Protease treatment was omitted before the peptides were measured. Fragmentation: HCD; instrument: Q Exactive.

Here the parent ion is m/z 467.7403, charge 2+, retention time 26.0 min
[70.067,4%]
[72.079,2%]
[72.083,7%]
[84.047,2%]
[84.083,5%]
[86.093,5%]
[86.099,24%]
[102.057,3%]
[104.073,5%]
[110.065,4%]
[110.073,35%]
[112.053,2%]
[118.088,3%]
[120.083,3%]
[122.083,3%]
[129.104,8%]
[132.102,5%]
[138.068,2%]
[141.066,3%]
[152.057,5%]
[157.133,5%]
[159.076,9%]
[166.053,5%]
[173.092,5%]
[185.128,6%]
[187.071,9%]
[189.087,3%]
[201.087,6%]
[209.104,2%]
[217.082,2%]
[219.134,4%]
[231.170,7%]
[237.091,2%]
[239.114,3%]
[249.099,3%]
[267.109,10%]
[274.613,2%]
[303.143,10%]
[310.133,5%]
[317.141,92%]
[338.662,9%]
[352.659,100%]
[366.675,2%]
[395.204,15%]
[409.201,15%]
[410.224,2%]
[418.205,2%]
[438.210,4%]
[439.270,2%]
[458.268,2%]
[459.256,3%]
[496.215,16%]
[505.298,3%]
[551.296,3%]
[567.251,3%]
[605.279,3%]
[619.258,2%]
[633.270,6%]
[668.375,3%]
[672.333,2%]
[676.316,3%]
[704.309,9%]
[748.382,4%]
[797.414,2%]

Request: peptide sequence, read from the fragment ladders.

The precursor appears at m/z 467.7403 with charge 2+; its neutral mass is 933.466 Da.

y series, read from the C-terminus, starting from water plus a proton (19.018):
y1 118.088: +99.070 = V
y2 231.170: +113.082 = L/I
y4 439.270: +208.100 = a gap (could be A + H, in either order)
y ion 668.375: +229.105 = a gap (could be Q + T, in either order)
y ion 797.414: +129.039 = E
Subtract the last y ion from the whole peptide (MH+): 137.06 = H

b series, read from the N-terminus, starting from a proton (1.007):
b2 267.109: +266.102 = a gap (could be E + H, in either order)
b ion 496.215: +229.106 = a gap (could be Q + T, in either order)
b ion 633.270: +137.055 = H
b ion 704.309: +71.039 = A
From the last b ion to the whole peptide (MH+ - H2O): 212.15 = a gap (could be L/I + V, in either order)

What the steps support is HE<gap 229.106>HALV; they leave the rest open. L = Leu or Ile.

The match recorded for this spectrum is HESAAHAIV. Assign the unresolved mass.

Gap 229.106 -> SAA (229.106)
Peptide mass: 933.467 Da (calculated).

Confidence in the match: 99%
What each peak is:
immonium H 110.073
y1 118.088
SA-18 internal 141.066
AI-28 internal 157.133
SA internal 159.076
AI internal 185.128
ES-28 internal 189.087
AH internal 209.104
ES internal 217.082
y2 231.170
a2 239.114
b2-18 249.099
b2 267.109
b6^2+ 317.141
b7^2+ 352.659
b8^2+ 409.201
y4 439.270
b5 496.215
a6 605.279
b6 633.270
y7 668.375
a7 676.316
b7 704.309
y8 797.414